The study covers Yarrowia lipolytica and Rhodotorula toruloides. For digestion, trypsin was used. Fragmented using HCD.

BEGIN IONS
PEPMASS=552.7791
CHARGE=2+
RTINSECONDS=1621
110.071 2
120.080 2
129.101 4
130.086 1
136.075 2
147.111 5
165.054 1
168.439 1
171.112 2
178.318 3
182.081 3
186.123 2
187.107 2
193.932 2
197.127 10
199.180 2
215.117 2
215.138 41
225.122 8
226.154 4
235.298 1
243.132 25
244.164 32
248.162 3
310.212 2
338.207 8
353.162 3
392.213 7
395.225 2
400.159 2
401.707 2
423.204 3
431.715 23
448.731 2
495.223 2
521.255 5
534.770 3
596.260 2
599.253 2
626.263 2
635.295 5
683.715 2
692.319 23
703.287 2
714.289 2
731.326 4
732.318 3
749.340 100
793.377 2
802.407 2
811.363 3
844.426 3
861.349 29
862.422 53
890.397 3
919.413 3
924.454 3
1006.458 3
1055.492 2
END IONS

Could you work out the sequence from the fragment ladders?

Given a precursor m/z of 552.7791 and a charge of 2+, the neutral mass equals 1103.544 Da.

With water plus a proton (19.018) as the starting point, the y ladder from the C-terminus reads:
y1 147.111: +128.093 = K
y2 248.162: +101.051 = T
y4 392.213: +144.051 = maybe G + S; order not shown
y5 521.255: +129.042 = E
y6 635.295: +114.040 = N
y7 692.319: +57.024 = G
y8 749.340: +57.021 = G
y9 862.422: +113.082 = L/I
From the last y ion up to MH+: 242.13 = maybe E + L/I, or K + N; order not shown

These steps get as far as {242.13}LGGNE{144.051}TK, leaving the gaps open. Mass does not tell L from I, so L stands for either.

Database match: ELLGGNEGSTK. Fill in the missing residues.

EL accounts for the 242.13 gap (calc. 242.127).
GS accounts for the 144.051 gap (calc. 144.053).
The whole peptide comes to 1103.546 Da, against 1103.544 measured.

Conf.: 0.99
Peak identities: y1-H2O = 129.101 | y1-NH3 = 130.086 | y1 = 147.111 | internal-LG = 171.112 | a2 = 215.138 | b2-H2O = 225.122 | b2 = 243.132 | y2 = 248.162 | b3-H2O = 338.207 | y4 = 392.213 | b4-H2O = 395.225 | y9-NH3++ = 423.204 | y9++ = 431.715 | y5 = 521.255 | y6 = 635.295 | y7 = 692.319 | y8-H2O = 731.326 | y8-NH3 = 732.318 | y8 = 749.340 | y9 = 862.422